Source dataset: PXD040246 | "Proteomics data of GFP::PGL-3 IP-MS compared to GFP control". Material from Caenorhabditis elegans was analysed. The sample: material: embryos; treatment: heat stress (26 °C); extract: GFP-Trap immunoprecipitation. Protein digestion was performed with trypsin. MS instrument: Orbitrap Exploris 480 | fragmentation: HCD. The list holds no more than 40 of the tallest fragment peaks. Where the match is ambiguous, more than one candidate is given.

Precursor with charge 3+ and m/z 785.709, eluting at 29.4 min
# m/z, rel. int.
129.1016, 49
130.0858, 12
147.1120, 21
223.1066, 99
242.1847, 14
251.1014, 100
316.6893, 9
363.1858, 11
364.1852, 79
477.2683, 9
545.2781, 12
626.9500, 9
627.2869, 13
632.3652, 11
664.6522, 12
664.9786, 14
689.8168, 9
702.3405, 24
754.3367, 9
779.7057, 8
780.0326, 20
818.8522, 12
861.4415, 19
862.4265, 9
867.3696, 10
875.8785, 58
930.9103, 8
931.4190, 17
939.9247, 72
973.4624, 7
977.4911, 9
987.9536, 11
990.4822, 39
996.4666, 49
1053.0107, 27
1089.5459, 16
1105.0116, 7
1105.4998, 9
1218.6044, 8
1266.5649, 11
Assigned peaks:
147.1120: y1 +K
363.1858: y3 +SE
632.3652: y5 +RI
316.6893: y5++
861.4415: y7 +ND
990.4822: y8 +E
1089.5459: y9 +V
545.2781: y9++
1218.6044: y10 +E
689.8168: y11++ +C(+57.02)
754.3367: y12++ +E
818.8522: y13++ +E
875.8785: y14++ +N
939.9247: y15++ +K
996.4666: y16++ +L
664.6522: y16+++
1053.0107: y17++ +L
702.3405: y17+++
251.1014: b2 +SY
364.1852: b3 +L
477.2683: b4 +L
977.4911: b8
1266.5649: b10 +C(+57.02)E
1105.0116: b18++
129.1016: y1-H2O
130.0858: y1-NH3
973.4624: y8-NH3
867.3696: y14-NH3++
930.9103: y15-H2O++
931.4190: b15-H2O++
987.9536: b16-H2O++
223.1066: a2
779.7057: precursor-H2O+++
780.0326: precursor-NH3+++
242.1847: internal-LK
Putative peptide: SYLLKNEEC(+57.02)EVENDRISEK
Posterior probability: 99%
Modifications: carbamidomethylation on C9 | Calculated monoisotopic mass: 2354.1060 Da | Share of listed intensity explained: 94% | Cleavages seen: 14 of 18